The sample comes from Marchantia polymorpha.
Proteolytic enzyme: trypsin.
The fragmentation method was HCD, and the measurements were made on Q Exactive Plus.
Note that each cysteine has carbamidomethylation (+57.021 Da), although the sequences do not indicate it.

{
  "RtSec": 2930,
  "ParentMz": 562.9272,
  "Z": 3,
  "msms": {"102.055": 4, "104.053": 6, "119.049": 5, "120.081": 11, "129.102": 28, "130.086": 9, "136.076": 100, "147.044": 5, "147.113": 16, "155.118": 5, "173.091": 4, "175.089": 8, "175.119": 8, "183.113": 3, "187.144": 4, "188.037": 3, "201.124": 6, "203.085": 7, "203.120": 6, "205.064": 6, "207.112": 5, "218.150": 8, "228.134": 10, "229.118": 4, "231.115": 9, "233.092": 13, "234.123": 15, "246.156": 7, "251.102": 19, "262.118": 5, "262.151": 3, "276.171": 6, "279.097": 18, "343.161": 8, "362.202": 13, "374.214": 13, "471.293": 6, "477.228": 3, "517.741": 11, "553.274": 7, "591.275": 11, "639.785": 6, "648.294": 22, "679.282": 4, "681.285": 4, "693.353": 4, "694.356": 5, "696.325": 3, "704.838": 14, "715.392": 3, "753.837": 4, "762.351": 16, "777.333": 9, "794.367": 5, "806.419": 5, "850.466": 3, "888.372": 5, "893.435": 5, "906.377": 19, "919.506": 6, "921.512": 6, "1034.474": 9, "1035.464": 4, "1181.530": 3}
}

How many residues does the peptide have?
Number of residues: 15.

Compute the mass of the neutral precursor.
Multiplying (m/z − 1.00728) by 3 gives a neutral mass of 1685.760 Da.

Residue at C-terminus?
Lysine [K].

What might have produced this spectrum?
YDLNFKEEGNDGSAK
Match probability: 0.99

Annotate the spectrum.
E immonium = 102.055, F immonium = 120.081, y1-H2O = 129.102, y1-NH3 = 130.086, Y immonium = 136.076, y1 = 147.113, y4-NH3^2 = 173.091, y2-NH3 = 201.124, y2 = 218.150, int LN = 228.134, int DL = 229.118, int NF-CO = 234.123, a2 = 251.102, int NF = 262.118, int FK = 276.171, b2 = 279.097, int DLN = 343.161, y4 = 362.202, y5 = 477.228, y10^2 = 517.741, y6 = 591.275, y12-NH3^2 = 639.785, y7 = 648.294, y13-NH3^2 = 696.325, y13^2 = 704.838, y14-NH3^2 = 753.837, y14^2 = 762.351, y8 = 777.333, y9-H2O = 888.372, y9 = 906.377, y10 = 1034.474

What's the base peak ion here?
The signal at m/z 136.076 is annotated Y immonium: the immonium ion of tyrosine.

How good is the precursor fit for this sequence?
Computed m/z 562.9250, giving +3.8 ppm error.

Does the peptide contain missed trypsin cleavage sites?
Cleavage did not occur after K6; the total is 1.